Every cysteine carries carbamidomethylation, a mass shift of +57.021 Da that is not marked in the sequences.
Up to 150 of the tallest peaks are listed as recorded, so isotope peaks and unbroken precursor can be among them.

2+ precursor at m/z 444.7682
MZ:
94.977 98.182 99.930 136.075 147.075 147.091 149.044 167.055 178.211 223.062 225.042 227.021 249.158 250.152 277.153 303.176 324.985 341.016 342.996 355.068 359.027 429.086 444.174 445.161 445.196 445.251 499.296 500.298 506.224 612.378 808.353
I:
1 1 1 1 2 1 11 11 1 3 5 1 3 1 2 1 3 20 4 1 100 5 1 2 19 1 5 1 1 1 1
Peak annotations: [(303.176, "y3 +AGR"), (499.296, "y5 +PV"), (250.152, "y5^2"), (612.378, "y6 +I"), (277.153, "b2 +YL"), (249.158, "a2"), (136.075, "imm. Y"), (500.298, "y5 isotope")]
Assignment: YLIPVAGR (confidence 90%)
Modifications: none
Matched intensity: 8%

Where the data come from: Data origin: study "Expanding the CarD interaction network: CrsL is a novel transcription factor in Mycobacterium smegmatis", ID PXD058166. The sample was sourced from Mycolicibacterium smegmatis. Anti-FLAG M2 resin immunoprecipitation from lysates, elution with 3x FLAG peptide, tryptic digestion; nanoLC on Acclaim PepMap100 50 cm column coupled to Orbitrap Fusion Lumos, label-free. Conditions of this sample: material: cells; genotype: ApeB-FLAG; treatment: anhydrotetracycline induction; dose: 10 ng/mL anhydrotetracycline; time: stationary phase (24 h); medium: Middlebrook 7H9 with 0.2% glycerol and 0.05% Tween 80; extract: anti-FLAG immunoprecipitation eluate. Digestion was done with trypsin. Peptides were fragmented with HCD and the spectra were recorded on Orbitrap Fusion Lumos.